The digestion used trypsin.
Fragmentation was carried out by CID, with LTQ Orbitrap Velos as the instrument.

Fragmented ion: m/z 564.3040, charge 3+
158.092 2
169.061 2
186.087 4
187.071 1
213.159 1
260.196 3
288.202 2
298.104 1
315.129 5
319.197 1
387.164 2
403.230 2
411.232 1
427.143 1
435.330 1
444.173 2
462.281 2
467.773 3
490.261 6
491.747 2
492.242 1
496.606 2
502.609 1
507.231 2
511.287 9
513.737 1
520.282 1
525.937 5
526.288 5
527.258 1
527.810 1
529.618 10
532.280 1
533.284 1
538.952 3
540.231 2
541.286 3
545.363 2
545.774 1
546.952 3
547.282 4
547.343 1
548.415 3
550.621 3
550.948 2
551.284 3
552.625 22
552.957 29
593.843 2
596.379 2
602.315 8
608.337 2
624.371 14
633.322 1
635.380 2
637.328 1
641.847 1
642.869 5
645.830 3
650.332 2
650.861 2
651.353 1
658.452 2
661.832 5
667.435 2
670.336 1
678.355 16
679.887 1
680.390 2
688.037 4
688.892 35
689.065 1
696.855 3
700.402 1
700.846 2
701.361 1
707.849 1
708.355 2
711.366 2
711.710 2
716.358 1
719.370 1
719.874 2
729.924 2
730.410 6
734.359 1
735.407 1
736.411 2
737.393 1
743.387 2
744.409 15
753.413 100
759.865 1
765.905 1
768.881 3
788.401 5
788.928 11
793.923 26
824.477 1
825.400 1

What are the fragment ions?
260.196 y2 +LK, 411.232 y6^2+, 467.773 y7^2+ +L, 511.287 y8^2+ +S, 624.371 y10^2+ +IL, 688.892 y11^2+ +E, 753.413 y12^2+ +E, 502.609 y12^3+, 788.928 y13^2+ +A, 526.288 y13^3+, 186.087 b2 +NA, 315.129 b3 +E, 444.173 b4 +E, 670.336 b6 +IL, 716.358 b12^2+, 679.887 y11-H2O^2+, 744.409 y12-H2O^2+, 169.061 b2-NH3, 298.104 b3-NH3, 427.143 b4-NH3, 540.231 b5-NH3, 707.849 b12-NH3^2+, 158.092 a2, 708.355 b12-NH3^2+ 13C

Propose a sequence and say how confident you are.
NAEEILSLFREELK 99%